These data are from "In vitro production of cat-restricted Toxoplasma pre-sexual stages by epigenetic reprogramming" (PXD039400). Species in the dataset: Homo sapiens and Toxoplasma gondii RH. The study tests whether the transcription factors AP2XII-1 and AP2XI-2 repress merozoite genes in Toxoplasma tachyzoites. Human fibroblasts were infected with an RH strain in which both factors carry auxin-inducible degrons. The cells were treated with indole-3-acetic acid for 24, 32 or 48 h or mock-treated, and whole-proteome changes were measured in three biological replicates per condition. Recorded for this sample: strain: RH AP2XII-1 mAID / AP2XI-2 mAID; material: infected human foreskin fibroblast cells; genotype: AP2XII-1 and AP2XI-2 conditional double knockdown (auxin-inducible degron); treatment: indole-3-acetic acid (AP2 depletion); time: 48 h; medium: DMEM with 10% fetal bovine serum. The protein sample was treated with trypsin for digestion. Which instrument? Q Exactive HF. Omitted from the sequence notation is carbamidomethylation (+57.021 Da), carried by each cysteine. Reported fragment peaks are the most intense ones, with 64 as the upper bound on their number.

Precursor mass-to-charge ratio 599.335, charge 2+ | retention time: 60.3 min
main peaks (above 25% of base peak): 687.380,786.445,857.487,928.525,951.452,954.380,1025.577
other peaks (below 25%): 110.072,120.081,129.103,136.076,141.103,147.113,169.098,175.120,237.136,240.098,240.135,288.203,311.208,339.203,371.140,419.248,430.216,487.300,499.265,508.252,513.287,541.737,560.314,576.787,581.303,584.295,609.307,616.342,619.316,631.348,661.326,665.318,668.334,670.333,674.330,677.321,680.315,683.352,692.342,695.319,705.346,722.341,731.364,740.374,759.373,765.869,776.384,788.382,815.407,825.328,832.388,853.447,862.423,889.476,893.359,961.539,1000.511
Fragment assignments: 175.120 -> y1 +R, 487.300 -> y5, 616.342 -> y6 +E, 687.380 -> y7 +A, 786.445 -> y8 +V, 857.487 -> y9 +A, 928.525 -> y10 +A, 1025.577 -> y11 +P, 513.287 -> y11 2+, 853.447 -> b10, 141.103 -> int AP-CO, 169.098 -> int AP, 240.135 -> int APA, 339.203 -> int PAAV
Top hit: TAPAAVAEAAVAR, probability 99%
Mods: none | Cleavages seen: 9 of 12 | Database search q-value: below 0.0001 | Protein: Putative GCN1 (BN1205_024090, A0A0F7UX84) | Position in protein: 157-169 | Precursor neutral mass: 1196.655 Da